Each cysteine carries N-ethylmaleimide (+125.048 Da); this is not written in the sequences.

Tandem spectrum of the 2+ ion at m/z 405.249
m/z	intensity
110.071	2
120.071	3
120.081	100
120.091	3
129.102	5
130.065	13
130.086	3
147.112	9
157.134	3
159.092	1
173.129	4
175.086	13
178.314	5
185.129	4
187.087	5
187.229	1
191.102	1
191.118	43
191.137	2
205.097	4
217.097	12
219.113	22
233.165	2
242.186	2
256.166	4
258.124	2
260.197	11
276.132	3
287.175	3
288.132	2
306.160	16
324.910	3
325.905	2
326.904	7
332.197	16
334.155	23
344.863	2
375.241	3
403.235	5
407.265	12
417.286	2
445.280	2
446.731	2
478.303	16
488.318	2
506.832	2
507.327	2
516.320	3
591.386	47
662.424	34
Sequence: FALAFLK
Confidence in the match: 99%
Mods: none | Monoisotopic mass: 808.4847 Da | Matched intensity: 70% | Observed mass: 808.483 Da
Peaks accounted for: 120.081 -> immonium F, 591.386 -> y5+, 191.118 -> a2+, 662.424 -> y6+, 219.113 -> b2+, 478.303 -> y4+, 332.197 -> b3+, 407.265 -> y3+, 260.197 -> y2+, 147.112 -> y1+, 129.102 -> y1-H2O+, 403.235 -> b4+, 256.166 -> int ALA, 185.129 -> int AL, 375.241 -> a4+, 157.134 -> int AL-CO, 130.086 -> y1-NH3+, 242.186 -> y2-H2O+, 445.280 -> int LAFL

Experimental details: Organisms in this study: Yarrowia lipolytica and Rhodotorula toruloides. The sample: strain: IFO0880; material: cells; method: label-free data-dependent acquisition, Orbitrap Fusion Lumos. Proteins were proteolysed with trypsin. Fragmentation used: HCD.